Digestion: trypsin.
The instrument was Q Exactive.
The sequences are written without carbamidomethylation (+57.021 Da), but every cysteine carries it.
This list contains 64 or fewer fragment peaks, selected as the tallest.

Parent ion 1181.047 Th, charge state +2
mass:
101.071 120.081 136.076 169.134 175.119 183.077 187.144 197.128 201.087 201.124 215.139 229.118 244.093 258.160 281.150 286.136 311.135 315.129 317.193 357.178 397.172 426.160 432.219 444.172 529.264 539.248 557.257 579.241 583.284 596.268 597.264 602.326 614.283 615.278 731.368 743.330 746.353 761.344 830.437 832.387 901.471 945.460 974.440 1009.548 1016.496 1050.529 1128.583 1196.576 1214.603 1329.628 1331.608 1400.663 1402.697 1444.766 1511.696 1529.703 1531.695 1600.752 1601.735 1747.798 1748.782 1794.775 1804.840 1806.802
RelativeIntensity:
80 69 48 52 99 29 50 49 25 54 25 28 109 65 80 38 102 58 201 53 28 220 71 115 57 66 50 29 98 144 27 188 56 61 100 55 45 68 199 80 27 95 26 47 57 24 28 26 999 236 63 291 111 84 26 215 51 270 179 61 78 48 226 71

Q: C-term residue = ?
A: Arginine, symbol R.

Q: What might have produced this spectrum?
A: EAQDLGFAEADPTADVEGLDAAR - 0.99

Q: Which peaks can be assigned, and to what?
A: 175.12 is y1; 317.19 is y3; 432.22 is y4; 602.33 is y6; 731.37 is y7; 830.44 is y8; 945.46 is y9; 1016.50 is y10; 1214.60 is y12; 1329.63 is y13; 1400.66 is y14; 1529.70 is y15; 1600.75 is y16; 1747.80 is y17; 1804.84 is y18; 201.09 is b2; 444.17 is b4; 557.26 is b5; 614.28 is b6; 761.34 is b7; 832.39 is b8; 1196.58 is y12-H2O; 1511.70 is y15-H2O; 183.08 is b2-H2O; 311.14 is b3-H2O; 426.16 is b4-H2O; 539.25 is b5-H2O; 596.27 is b6-H2O; 743.33 is b7-H2O; 529.26 is a5; 201.12 is DL-CO internal; 229.12 is DL internal; 244.09 is QD internal; 315.13 is AQD internal; 357.18 is QDL internal; 101.07 is imm(Q); 120.08 is imm(F)